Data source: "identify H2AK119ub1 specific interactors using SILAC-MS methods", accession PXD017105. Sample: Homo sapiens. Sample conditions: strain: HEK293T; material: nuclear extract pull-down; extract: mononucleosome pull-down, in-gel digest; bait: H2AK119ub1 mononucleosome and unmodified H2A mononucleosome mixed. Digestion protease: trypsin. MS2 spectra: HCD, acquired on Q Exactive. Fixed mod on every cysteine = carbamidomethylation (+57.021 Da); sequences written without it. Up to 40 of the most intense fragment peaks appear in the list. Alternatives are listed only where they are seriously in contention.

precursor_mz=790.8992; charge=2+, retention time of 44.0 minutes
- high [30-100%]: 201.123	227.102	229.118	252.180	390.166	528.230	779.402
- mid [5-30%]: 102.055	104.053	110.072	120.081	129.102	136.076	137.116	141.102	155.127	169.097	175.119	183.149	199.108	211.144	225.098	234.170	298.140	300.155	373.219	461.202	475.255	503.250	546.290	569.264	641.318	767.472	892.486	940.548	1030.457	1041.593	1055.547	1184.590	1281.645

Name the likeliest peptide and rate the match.
VEAPEYIPISDDPK(+8.01) (confidence 0.99)

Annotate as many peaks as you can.
- 155.13: y1
- 252.18: y2
- 569.26: y5
- 779.40: y7
- 892.49: y8
- 1055.55: y9
- 1184.59: y10
- 1281.65: y11
- 229.12: b2
- 300.16: b3
- 137.12: y1-H2O
- 234.17: y2-H2O
- 201.12: a2
- 141.10: internal AP-CO
- 169.10: internal AP
- 183.15: internal IP-CO
- 199.11: internal PE-CO
- 211.14: internal IP
- 227.10: internal PE
- 298.14: internal EAP
- 390.17: internal PEY
- 461.20: internal APEY
- 503.25: internal PEYI
- 528.23: internal PISDD
- 102.06: imm(E)
- 136.08: imm(Y)

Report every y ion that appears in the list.
y1, y2, y5, y7, y8, y9, y10 and y11.

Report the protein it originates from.
Lysine-rich nucleolar protein 1 (KNOP1, Q1ED39), residues 250 to 263.

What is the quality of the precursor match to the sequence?
Theory gives m/z 790.9003; the error is then -1.4 ppm.

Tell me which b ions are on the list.
b2 and b3.